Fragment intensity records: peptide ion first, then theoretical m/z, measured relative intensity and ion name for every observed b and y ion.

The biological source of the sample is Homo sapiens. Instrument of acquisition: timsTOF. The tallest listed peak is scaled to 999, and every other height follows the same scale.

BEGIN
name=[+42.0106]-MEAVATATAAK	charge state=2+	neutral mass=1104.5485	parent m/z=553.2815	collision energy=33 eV
| Mass | I | assignment |
| --- | --- | --- |
| 932.505 | 410 | y10 |
| 817.376 | 232 | b8 |
| 803.462 | 363 | y9 |
| 732.425 | 309 | y8 |
| 633.357 | 856 | y7 |
| 562.320 | 392 | y6 |
| 544.244 | 600 | b5 |
| 473.206 | 351 | b4 |
| 461.272 | 999 | y5 |
| 390.235 | 54 | y4 |
| 374.138 | 380 | b3 |
| 303.101 | 999 | b2 |
| 289.187 | 642 | y3 |
END

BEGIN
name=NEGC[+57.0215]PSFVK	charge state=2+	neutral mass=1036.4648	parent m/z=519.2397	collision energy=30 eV
| Mass | I | assignment |
| --- | --- | --- |
| 923.429 | 463 | y8 |
| 891.367 | 999 | b8 |
| 794.387 | 768 | y7 |
| 792.298 | 400 | b7 |
| 737.365 | 652 | y6 |
| 577.334 | 610 | y5 |
| 480.282 | 852 | y4 |
| 393.250 | 389 | y3 |
| 301.114 | 988 | b3 |
| 244.093 | 662 | b2 |
END

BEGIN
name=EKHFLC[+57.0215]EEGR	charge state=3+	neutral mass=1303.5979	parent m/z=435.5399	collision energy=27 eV
| Mass | I | assignment |
| --- | --- | --- |
| 763.340 | 812 | y6 |
| 655.356 | 97 | b5 |
| 650.256 | 846 | y5 |
| 588.285 | 166 | y9²⁺ |
| 542.272 | 999 | b4 |
| 524.237 | 770 | y8²⁺ |
| 490.226 | 645 | y4 |
| 395.204 | 62 | b3 |
| 361.183 | 763 | y3 |
| 325.632 | 916 | y5²⁺ |
END

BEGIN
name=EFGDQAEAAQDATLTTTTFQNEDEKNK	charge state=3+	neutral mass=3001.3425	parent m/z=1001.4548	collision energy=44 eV
| Mass | I | assignment |
| --- | --- | --- |
| 1454.676 | 255 | y12 |
| 1363.623 | 563 | y25²⁺ |
| 1335.112 | 523 | y24²⁺ |
| 1334.550 | 382 | b13 |
| 1277.599 | 282 | y23²⁺ |
| 1213.570 | 657 | y22²⁺ |
| 1178.051 | 999 | y21²⁺ |
| 1151.533 | 322 | y9 |
| 1113.530 | 375 | y20²⁺ |
| 1078.011 | 315 | y19²⁺ |
| 1042.493 | 409 | y18²⁺ |
| 978.463 | 583 | y17²⁺ |
| 876.406 | 315 | y7 |
| 848.342 | 67 | b8 |
| 778.365 | 738 | y13²⁺ |
| 777.305 | 355 | b7 |
| 762.363 | 543 | y6 |
| 648.262 | 349 | b6 |
| 633.320 | 215 | y5 |
| 577.225 | 282 | b5 |
| 449.167 | 449 | b4 |
| 438.707 | 791 | y7²⁺ |
END

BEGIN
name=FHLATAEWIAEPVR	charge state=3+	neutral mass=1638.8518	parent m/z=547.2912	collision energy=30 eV
| Mass | I | assignment |
| --- | --- | --- |
| 1070.563 | 77 | y9 |
| 1069.547 | 13 | b9 |
| 999.526 | 94 | y8 |
| 956.462 | 48 | b8 |
| 870.483 | 99 | y7 |
| 770.383 | 215 | b7 |
| 684.404 | 345 | y6 |
| 641.341 | 160 | b6 |
| 635.317 | 64 | b11²⁺ |
| 571.320 | 999 | y5 |
| 570.303 | 80 | b5 |
| 535.277 | 64 | b9²⁺ |
| 500.283 | 181 | y4 |
| 500.267 | 98 | y8²⁺ |
| 478.735 | 66 | b8²⁺ |
| 469.256 | 123 | b4 |
| 398.219 | 110 | b3 |
| 371.240 | 354 | y3 |
| 342.706 | 122 | y6²⁺ |
| 286.164 | 11 | y5²⁺ |
| 285.135 | 256 | b2 |
| 274.187 | 70 | y2 |
END

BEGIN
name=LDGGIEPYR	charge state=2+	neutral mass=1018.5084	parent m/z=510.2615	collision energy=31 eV
| Mass | I | assignment |
| --- | --- | --- |
| 906.432 | 579 | y8 |
| 791.405 | 999 | y7 |
| 734.383 | 490 | y6 |
| 677.362 | 178 | y5 |
| 564.278 | 396 | y4 |
| 435.235 | 623 | y3 |
| 343.161 | 331 | b4 |
| 286.140 | 292 | b3 |
| 229.118 | 816 | b2 |
END

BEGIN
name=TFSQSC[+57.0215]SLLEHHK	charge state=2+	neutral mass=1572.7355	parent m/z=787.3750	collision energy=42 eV
| Mass | I | assignment |
| --- | --- | --- |
| 1110.536 | 107 | y9 |
| 1024.477 | 505 | b9 |
| 863.473 | 150 | y7 |
| 776.441 | 494 | y6 |
| 711.277 | 97 | b6 |
| 663.357 | 526 | y5 |
| 550.273 | 999 | y4 |
| 464.214 | 634 | b4 |
| 421.231 | 730 | y3 |
| 284.172 | 741 | y2 |
END

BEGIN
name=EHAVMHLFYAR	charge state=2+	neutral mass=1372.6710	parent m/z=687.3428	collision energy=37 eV
| Mass | I | assignment |
| --- | --- | --- |
| 1107.577 | 367 | y9 |
| 1036.540 | 367 | y8 |
| 965.466 | 285 | b8 |
| 937.471 | 329 | y7 |
| 806.431 | 600 | y6 |
| 705.314 | 297 | b6 |
| 669.372 | 348 | y5 |
| 568.255 | 354 | b5 |
| 556.288 | 461 | y4 |
| 437.214 | 999 | b4 |
| 409.219 | 461 | y3 |
| 267.109 | 449 | b2 |
END

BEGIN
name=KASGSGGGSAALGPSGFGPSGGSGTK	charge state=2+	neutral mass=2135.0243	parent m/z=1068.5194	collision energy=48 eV
| Mass | I | assignment |
| --- | --- | --- |
| 1305.643 | 735 | y15 |
| 1192.559 | 514 | y14 |
| 1185.586 | 411 | b15 |
| 1135.538 | 602 | y13 |
| 1038.485 | 617 | y12 |
| 944.480 | 705 | b12 |
| 831.396 | 529 | b11 |
| 747.363 | 602 | y9 |
| 690.342 | 838 | y8 |
| 449.235 | 999 | y5 |
END